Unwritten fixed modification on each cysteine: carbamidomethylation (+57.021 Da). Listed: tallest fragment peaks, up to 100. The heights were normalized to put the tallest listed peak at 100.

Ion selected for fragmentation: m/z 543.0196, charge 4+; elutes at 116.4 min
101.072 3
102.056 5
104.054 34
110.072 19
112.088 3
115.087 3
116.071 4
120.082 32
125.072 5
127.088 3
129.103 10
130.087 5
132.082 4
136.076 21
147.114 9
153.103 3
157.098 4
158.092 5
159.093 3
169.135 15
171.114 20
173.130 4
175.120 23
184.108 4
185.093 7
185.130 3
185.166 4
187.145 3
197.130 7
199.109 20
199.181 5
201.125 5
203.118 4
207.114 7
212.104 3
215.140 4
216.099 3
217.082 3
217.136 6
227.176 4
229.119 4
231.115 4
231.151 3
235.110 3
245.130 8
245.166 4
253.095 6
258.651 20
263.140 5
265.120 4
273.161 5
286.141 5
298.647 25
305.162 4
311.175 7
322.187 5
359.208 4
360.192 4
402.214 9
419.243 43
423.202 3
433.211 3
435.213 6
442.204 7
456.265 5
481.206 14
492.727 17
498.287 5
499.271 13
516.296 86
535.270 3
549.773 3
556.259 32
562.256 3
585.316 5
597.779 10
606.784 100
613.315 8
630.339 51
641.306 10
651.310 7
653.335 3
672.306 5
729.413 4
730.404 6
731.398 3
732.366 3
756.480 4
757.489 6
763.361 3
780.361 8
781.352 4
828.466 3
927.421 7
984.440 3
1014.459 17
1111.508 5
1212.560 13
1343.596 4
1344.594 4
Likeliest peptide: TPSFEGIHDIDMPVNPPFR
P(correct): 0.99
Modified residues: none; Precursor error: +6.1 ppm; Species: Candida albicans
Ion assignments:
102.056 E immonium
104.054 M immonium
110.072 H immonium
112.088 R-NH3 immonium
120.082 F immonium
157.098 internal PS-CO
158.092 y1-NH3
169.135 internal PV-CO
171.114 a2
175.120 y1
184.108 internal NP-CO
185.093 internal PS
197.130 internal PV
199.109 b2
201.125 internal DI-CO
207.114 internal SF-CO
212.104 internal NP
217.136 internal PF-CO
229.119 internal DI
235.110 internal SF
245.130 internal PF
253.095 internal HD
258.651 y4²⁺
286.141 b3
305.162 y2-NH3
311.175 internal PVN
322.187 y2
402.214 y3-NH3
419.243 y3
423.202 internal GIHD
433.211 b4
435.213 b8²⁺
481.206 internal HDID
492.727 b9²⁺
498.287 y4-H2O
499.271 y4-NH3
516.296 y4
562.256 b5
597.779 b11-H2O²⁺
606.784 b11²⁺
613.315 y5-NH3
630.339 y5
672.306 b12²⁺
729.413 y6
732.366 b7
984.440 b9
1212.560 b11
1343.596 b12
1344.594 b12 13C

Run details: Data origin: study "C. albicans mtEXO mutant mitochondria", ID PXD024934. Organism(s): Candida albicans. Conditions of this sample: material: isolated mitochondria; extract: FASP trypsin digest. Protein digestion was performed with trypsin. Fragmentation: HCD; instrument: LTQ Orbitrap Elite.